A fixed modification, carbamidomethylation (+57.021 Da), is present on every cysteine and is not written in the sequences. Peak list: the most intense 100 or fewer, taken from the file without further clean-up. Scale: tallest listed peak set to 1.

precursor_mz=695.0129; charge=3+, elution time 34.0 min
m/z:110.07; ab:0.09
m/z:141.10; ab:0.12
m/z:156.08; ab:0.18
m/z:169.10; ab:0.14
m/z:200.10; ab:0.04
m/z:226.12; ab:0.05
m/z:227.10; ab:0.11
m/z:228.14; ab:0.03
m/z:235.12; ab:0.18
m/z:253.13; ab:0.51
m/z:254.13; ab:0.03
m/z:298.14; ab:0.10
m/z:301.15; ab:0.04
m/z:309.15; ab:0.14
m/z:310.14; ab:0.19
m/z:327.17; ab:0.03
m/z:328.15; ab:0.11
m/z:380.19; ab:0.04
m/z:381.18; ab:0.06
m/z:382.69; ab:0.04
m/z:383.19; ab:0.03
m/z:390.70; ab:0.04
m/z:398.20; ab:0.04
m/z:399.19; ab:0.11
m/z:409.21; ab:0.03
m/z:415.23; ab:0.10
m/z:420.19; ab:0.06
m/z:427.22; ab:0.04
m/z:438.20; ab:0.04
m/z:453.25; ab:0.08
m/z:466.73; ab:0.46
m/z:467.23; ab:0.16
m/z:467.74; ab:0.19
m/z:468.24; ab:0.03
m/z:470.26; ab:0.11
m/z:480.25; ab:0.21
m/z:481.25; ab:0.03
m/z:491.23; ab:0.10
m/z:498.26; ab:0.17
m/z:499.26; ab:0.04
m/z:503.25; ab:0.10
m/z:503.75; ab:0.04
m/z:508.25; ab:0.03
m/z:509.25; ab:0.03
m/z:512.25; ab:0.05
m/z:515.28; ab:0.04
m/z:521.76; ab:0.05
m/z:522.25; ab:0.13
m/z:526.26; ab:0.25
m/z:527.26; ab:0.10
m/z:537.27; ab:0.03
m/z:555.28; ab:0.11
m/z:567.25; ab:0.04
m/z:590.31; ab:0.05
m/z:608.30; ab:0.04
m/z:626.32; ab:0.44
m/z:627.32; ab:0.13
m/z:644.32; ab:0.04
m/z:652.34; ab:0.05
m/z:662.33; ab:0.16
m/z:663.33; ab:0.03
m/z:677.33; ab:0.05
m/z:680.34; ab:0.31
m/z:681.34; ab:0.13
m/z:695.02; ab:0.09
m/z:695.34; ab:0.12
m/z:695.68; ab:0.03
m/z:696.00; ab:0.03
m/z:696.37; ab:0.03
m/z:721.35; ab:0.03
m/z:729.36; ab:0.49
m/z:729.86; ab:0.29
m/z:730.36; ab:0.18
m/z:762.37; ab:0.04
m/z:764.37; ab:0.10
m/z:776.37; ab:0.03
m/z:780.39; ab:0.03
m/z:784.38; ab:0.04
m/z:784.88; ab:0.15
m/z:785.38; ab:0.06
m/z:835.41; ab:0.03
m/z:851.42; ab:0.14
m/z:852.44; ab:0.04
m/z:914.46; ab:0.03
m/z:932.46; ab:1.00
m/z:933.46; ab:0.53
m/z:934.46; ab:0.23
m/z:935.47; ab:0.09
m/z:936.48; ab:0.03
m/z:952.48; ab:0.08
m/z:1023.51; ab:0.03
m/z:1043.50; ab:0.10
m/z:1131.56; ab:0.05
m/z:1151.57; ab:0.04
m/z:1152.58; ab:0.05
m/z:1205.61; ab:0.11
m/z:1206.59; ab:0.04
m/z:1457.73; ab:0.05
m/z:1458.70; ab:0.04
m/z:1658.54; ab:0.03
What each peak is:
156.08  y1
253.13  y2
453.25  y4
590.31  y5
677.33  y6
764.37  y7
382.69  y7^2
835.41  y8
932.46  y9
466.73  y9^2
1131.56  y11
1457.73  y15
729.36  y15^2
169.10  b2
298.14  b3
399.19  b4
498.26  b5
626.32  b6
780.39  b8
851.42  b9
952.48  b10
1023.51  b11
1151.57  b12
235.12  y2-18
914.46  y9-18
1043.50  y10-17
521.76  y10-18^2
522.25  y10-17^2
784.38  y16-18^2
784.88  y16-17^2
381.18  b4-18
480.25  b5-18
608.30  b6-18
762.37  b8-18
141.10  a2
470.26  a5
695.02  precursor^3
200.10  internal-AQ
226.12  internal-QP
227.10  internal-PE
228.14  internal-VQ
301.15  internal-TAQ
310.14  internal-PET-18
327.17  internal-PGAT
328.15  internal-PET
398.20  internal-TAQP
427.22  internal-PETV
526.26  internal-PGATAQ
555.28  internal-PETVQ
567.25  internal-PASSHS
110.07  imm(H)
254.13  y2 M+1
383.19  y7^2 M+1
467.23  y9^2 M+1
481.25  b5-18 M+1
527.26  internal-PGATAQ M+1
627.32  b6 M+1
729.86  y15^2 M+1
730.36  y15^2 M+2
785.38  y16-17^2 M+1
852.44  b9 M+1
933.46  y9 M+1
934.46  y9 M+2
935.47  y9 M+3
1152.58  b12 M+1
Sequences that fit:
1) APETVQPGATAQPASSHSLPH	0.98
PTMs: none; Formula: C89H139N27O31; Calculated monoisotopic mass: 2082.0130 Da; Cleavages seen: 17 of 20; Organism: Homo sapiens; Observed mass: 2082.017 Da

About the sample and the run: The sample material stems from Homo sapiens. Fragmentation method: HCD.